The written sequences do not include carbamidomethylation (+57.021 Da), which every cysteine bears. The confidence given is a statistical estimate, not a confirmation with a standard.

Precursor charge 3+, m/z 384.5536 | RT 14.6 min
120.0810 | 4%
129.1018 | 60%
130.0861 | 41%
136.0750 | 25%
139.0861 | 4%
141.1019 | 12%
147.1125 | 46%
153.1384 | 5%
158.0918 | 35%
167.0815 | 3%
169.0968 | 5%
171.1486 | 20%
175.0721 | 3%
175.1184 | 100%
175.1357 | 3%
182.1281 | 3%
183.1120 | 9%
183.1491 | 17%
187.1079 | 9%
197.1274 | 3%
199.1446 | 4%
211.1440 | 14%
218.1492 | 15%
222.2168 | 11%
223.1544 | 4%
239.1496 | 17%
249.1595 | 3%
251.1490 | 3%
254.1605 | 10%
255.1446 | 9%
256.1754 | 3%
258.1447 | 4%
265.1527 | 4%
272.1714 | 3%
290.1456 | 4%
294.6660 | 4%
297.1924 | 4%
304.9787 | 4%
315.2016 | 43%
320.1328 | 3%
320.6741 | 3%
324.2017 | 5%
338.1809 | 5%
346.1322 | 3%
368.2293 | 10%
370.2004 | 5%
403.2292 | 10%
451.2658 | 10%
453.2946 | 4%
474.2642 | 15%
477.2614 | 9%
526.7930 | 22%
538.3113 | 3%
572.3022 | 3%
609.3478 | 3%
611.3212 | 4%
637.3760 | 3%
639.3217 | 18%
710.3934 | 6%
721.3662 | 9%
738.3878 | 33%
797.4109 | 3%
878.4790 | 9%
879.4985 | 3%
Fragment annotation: y(1) at 147.1125; y(2) at 218.1492; y(3) at 315.2016; y(5)++ at 258.1447; y(6) at 572.3022; y(8) at 797.4109; y(9)++ at 477.2614; y(10)++ at 526.7930; b(2) at 199.1446; b(6) at 637.3760; y(1)-H2O at 129.1018; y(1)-NH3 at 130.0861; y(3)-H2O at 297.1924; a(2) at 171.1486
Peptide matches:
  VVRPQGAEPAK [99%]
Mods: none
Mass error: -6.0 ppm
Matched intensity: 36%
Bond coverage: 8 of 10
Taxon: Mus musculus
Observed mass: 1150.639 Da
Residues the ladder does not order: P4-Q5, A7-E8

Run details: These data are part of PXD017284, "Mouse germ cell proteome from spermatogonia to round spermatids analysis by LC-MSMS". Sampled organism(s): Mus musculus. Conditions of this sample: material: male germ cells; fraction: fraction 2. Digestion protease: trypsin. Mass spectrometer: Q Exactive HF. Fragmentation method: HCD.